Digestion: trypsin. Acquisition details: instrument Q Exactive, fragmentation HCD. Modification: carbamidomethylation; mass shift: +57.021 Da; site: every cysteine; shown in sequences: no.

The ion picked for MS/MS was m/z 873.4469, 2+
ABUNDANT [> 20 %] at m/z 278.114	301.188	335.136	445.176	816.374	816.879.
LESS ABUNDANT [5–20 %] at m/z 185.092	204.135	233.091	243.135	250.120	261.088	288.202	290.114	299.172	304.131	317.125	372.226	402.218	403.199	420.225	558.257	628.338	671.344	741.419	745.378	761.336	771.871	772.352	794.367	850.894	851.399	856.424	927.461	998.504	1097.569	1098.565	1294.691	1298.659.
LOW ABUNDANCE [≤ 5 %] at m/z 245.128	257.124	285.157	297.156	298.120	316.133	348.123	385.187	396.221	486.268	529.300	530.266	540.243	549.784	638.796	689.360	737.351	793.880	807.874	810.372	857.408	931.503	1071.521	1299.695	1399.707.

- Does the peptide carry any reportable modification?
  None to report.

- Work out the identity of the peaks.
  int(PS) (185.092); y2+ (204.135); int(EI) (243.135); a2+ (250.120); int(GQA) (257.124); b2-NH3+ (261.088); b2+ (278.114); int(NGL) (285.157); int(AAPG) (297.156); int(PSM-H2O) (298.120); int(LGQ) (299.172); y3+ (301.188); int(PSM) (316.133); b3-H2O+ (317.125); b3+ (335.136); int(SME) (348.123); y4+ (372.226); int(PSME) (445.176); int(PSMEI) (558.257); y7+ (628.338); int(PSMEIL) (671.344); y8+ (741.419); y11-NH3+ (1097.569)

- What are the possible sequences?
  YNGLPSMEILGQAAPGK (99%)

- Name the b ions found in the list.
  b2 and b3.